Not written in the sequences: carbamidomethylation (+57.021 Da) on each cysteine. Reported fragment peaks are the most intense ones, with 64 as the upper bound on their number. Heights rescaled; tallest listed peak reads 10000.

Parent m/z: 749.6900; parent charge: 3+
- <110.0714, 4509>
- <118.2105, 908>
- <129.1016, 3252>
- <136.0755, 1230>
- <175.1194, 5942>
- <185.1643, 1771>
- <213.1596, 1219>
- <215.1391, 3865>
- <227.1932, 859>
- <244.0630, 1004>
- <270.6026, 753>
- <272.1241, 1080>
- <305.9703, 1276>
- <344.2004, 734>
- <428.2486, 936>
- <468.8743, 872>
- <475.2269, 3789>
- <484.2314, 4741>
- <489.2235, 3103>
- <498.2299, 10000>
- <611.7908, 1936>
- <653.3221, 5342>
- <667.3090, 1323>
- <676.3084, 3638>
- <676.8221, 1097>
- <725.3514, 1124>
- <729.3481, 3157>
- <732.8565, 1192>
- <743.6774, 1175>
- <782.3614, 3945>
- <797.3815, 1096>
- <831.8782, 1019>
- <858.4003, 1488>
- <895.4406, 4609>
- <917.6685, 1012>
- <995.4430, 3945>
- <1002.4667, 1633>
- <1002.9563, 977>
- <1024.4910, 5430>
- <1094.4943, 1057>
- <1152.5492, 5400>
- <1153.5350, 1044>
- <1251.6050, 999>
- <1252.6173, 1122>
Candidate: ELSQRDEHVQELESYIDR at M+1 (prob. 0.90)
Mods: none
Theoretical neutral mass: 2245.0611 Da
Explained intensity: 72%
Bond coverage: 10 of 17
Taxon: Homo sapiens
Neutral mass: 2246.048 Da (M+1 peak)
Stretches of unproven order: E1-L2, S3-D6, S14-D17
Peak annotations: 175.1194: y1; 653.3221: y5; 782.3614: y6; 895.4406: y7; 1024.4910: y8; 1152.5492: y9; 1251.6050: y10; 1002.4667: y16^2+; 729.3481: b6; 858.4003: b7; 995.4430: b8; 498.2299: b8^2+; 611.7908: b10^2+; 676.3084: b11^2+; 732.8565: b12^2+; 797.3815: b13^2+; 489.2235: b8-18^2+; 667.3090: b11-18^2+; 831.8782: b14-18^2+; 215.1391: a2; 743.6774: parent-17^3+; 110.0714: imm. H; 136.0755: imm. Y; 1252.6173: y10 iso1

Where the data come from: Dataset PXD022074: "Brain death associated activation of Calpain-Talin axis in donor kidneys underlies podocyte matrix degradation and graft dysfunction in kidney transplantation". The sample is from Homo sapiens. Recorded for this sample: run type: fraction series; material: kidney cortex biopsy, pooled; fraction: gel slice 10. For digestion, trypsin was used. These spectra were measured on Q Exactive HF.